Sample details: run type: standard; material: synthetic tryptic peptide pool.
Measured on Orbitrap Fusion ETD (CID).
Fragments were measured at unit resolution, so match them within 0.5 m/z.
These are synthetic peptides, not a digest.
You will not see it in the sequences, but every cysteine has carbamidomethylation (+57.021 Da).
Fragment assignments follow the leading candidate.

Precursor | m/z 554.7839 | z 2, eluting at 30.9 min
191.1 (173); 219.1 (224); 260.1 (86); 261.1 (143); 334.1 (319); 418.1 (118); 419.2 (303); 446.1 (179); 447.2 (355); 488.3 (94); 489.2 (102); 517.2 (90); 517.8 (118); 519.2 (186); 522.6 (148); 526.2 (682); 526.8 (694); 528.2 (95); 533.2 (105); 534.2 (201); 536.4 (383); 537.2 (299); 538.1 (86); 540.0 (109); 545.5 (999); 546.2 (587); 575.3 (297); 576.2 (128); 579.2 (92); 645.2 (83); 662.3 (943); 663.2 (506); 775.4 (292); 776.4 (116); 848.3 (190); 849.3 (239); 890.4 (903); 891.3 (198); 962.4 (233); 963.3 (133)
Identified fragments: y2 at 261.1, y4 at 488.3, y5 at 575.3, y6 at 662.3, y7 at 775.4, y8 at 890.4, y9++ at 519.2, b2 at 219.1, b3 at 334.1, b4 at 447.2, b5 at 534.2, b8 at 848.3, b9 at 962.4, b5-NH3 at 517.2, a2 at 191.1, a4 at 419.2, prec-H2O++ at 545.5, y5 iso1 at 576.2, y6 iso1 at 663.2, y7 iso1 at 776.4, y8 iso1 at 891.3, b9 iso1 at 963.3
Sequence: AFN(+0.98)ISSNLNK
How sure: high, 98%
Elemental formula: C48H77N13O17
Calculated mass: 1107.5560 Da
Error: -2.5 ppm
Intensity explained: 63%
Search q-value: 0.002
Observed mass: 1107.553 Da